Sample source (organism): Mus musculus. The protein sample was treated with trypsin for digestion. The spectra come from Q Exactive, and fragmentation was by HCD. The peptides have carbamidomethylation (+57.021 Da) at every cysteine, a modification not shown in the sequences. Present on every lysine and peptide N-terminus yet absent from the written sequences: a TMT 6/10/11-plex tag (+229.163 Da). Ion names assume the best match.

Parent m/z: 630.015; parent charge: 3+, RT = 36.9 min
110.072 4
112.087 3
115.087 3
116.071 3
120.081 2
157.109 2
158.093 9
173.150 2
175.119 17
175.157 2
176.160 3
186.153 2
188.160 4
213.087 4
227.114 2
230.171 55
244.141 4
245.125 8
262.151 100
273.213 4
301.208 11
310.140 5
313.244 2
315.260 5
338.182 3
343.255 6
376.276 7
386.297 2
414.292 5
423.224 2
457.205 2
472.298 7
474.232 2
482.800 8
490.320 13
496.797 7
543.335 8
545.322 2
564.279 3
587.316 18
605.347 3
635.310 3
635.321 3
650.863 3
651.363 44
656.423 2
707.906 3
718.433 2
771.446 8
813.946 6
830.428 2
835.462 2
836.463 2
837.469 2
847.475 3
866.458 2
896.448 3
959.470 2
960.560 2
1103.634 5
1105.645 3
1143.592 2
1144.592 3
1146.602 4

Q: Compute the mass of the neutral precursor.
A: 1887.023 Da, calculated as (m/z − 1.00728) × 3.

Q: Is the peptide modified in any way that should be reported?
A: Reportable modification: yes; dioxidation on M3.

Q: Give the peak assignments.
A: y2 (262.151), cleaved tag (230.171), b7(2+) (651.363), y5 (587.316), y1 (175.119), y1-NH3 (158.093), y2-NH3 (245.125), b2 (472.298), b4(2+) (496.797), b1 (343.255), b10(2+) (813.946), a1 (315.260), int PPD (310.140), int PD (213.087), y2-H2O (244.141), imm R-NH3 (112.087), y8 (896.448), b8(2+) (707.906), y4 (474.232), y1-H2O (157.109), b5(2+) (545.322), y4-NH3 (457.205), int PPDI (423.224)

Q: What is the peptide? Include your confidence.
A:
1. LEM[Dioxidation]KPPDIPDSR - probable, 90%

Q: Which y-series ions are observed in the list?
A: y1, y2, y4, y5 and y8.